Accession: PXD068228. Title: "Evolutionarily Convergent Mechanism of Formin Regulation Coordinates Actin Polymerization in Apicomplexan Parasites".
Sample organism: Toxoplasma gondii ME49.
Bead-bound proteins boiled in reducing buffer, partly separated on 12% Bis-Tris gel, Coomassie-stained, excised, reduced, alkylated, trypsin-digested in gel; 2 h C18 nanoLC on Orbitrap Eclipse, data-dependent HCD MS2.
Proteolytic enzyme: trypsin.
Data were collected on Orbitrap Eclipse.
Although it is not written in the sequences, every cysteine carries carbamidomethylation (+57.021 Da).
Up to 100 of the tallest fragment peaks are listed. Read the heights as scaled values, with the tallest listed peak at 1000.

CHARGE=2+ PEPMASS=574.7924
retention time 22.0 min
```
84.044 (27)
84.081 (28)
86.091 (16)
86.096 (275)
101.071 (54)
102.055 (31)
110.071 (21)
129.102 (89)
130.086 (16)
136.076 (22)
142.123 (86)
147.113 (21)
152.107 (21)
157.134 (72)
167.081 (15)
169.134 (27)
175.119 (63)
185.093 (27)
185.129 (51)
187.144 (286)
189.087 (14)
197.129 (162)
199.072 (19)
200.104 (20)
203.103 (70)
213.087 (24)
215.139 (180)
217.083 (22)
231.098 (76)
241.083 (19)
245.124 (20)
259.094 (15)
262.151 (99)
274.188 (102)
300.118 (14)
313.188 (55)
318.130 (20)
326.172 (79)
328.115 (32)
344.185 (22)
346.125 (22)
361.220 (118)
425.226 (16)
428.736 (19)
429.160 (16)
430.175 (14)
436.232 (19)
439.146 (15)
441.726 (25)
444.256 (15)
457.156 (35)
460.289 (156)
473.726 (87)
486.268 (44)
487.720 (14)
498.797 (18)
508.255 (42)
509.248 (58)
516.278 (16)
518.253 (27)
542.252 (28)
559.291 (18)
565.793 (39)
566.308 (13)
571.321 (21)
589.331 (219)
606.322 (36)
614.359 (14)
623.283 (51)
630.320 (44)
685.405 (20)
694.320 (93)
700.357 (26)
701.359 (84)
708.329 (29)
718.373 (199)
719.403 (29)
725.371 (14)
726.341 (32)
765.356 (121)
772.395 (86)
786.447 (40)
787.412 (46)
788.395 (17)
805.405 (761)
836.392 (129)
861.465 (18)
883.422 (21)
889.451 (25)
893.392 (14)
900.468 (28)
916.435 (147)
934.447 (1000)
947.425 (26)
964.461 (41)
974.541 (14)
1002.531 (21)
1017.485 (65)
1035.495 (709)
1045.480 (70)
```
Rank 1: IAQM[+15.9949]KEEQR
Confidence in the match: fair, 80%
Precursor neutral mass: 1147.570 Da
Peak labels: 84.044 [Imm-E-H2O]; 84.081 [Imm-K-NH3]; 86.096 [Imm-L/I]; 101.071 [Imm-Q]; 102.055 [Imm-E]; 157.134 [a2]; 175.119 [y1]; 185.129 [b2]; 313.188 [b3]; 473.726 [y7-H2O²⁺]; 509.248 [y8-H2O²⁺]; 518.253 [y8²⁺]; 565.793 [p-H2O²⁺]; 772.395 [y6-CH4SO]; 836.392 [y6]; 947.425 [y7-NH3]; 964.461 [y7]; 1017.485 [y8-H2O]; 1035.495 [y8]